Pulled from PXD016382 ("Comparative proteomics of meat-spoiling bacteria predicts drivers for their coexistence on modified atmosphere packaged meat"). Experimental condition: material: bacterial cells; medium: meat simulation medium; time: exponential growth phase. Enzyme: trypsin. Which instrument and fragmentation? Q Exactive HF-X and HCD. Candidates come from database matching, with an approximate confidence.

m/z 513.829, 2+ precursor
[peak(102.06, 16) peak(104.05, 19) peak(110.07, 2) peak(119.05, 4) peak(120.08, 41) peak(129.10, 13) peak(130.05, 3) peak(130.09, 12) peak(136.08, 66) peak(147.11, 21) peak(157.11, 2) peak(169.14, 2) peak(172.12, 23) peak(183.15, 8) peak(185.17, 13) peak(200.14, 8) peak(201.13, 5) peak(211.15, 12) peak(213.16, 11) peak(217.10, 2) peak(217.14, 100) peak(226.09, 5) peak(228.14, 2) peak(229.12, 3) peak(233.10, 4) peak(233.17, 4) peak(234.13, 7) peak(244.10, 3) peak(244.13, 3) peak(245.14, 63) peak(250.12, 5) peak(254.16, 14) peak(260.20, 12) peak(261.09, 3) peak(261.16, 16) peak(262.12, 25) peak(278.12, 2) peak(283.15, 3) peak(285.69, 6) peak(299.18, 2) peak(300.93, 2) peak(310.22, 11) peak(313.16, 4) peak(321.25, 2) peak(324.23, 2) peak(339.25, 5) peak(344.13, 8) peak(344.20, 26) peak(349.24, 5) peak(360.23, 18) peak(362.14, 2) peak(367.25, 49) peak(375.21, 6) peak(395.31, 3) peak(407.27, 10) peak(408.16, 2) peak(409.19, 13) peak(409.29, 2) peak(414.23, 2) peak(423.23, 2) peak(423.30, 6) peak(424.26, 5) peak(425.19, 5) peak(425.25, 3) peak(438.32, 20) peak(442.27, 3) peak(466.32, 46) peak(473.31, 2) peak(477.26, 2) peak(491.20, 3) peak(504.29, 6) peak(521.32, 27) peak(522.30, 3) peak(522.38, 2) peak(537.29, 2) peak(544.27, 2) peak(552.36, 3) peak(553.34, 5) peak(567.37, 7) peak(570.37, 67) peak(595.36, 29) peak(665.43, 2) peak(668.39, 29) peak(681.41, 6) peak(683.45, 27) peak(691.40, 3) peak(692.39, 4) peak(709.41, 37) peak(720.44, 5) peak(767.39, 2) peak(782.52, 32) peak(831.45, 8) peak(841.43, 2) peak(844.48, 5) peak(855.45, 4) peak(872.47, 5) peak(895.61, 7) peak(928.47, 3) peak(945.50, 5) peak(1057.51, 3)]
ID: MLVLPIVNK
Conf.: high
Other candidates: -
Modifications: none | Calculated mass: 1025.6307 Da | Bond coverage: 8 of 8 | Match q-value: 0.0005 | Source protein: Valine--tRNA ligase (valS, A0AAW8RCY7) | Taxon: Carnobacterium divergens | Neutral mass: 1025.643 Da
Peak assignments:
- 104.05: M immonium
- 129.10: y_1-H2O
- 130.09: y_1-NH3
- 147.11: y_1
- 217.14: a_2
- 244.13: y_2-NH3
- 245.14: b_2
- 261.16: y_2
- 285.69: y_5^2
- 310.22: int. VLP
- 324.23: int. LPI
- 344.20: b_3
- 360.23: y_3
- 423.30: int. LVLP
- 424.26: int. PIVN
- 473.31: y_4
- 553.34: y_5-NH3
- 570.37: y_5
- 683.45: y_6
- 782.52: y_7
- 895.61: y_8
Probably mixed in: RPLVENYFNFIK (3+, m/z 513.96): b_2 254.16, y_2 260.20, b_3 367.25, y_3 407.27, b_4 466.32, y_4 521.32, b_5 595.36, y_5 668.39, b_6 709.41, y_6 831.45, b_7 872.47, y_7 945.50